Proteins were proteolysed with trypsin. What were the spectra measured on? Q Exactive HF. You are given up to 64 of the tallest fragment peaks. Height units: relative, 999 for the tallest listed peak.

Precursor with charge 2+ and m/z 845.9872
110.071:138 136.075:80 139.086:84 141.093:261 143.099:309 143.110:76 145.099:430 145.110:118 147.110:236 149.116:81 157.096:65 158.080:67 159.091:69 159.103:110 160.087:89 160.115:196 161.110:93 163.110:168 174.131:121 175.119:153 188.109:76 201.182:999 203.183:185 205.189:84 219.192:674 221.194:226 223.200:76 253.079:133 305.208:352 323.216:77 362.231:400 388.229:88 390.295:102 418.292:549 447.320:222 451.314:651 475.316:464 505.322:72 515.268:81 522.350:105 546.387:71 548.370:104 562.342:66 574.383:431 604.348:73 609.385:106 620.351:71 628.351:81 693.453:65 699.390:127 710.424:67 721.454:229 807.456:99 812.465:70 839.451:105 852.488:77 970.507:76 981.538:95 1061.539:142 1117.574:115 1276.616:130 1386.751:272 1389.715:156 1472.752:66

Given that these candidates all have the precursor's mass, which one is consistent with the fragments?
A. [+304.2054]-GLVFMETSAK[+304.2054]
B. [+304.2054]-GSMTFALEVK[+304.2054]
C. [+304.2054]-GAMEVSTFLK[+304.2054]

(A)

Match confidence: 0.99
Ions assigned:
m/z 451.31: y1
m/z 522.35: y2
m/z 609.39: y3
m/z 710.42: y4
m/z 970.51: y6
m/z 1117.57: y7
m/z 362.23: b1
m/z 475.32: b2
m/z 574.38: b3
m/z 721.45: b4
m/z 852.49: b5
m/z 981.54: b6
m/z 505.32: y2-NH3
m/z 447.32: a2
m/z 546.39: a3
m/z 693.45: a4
m/z 305.21: whole tag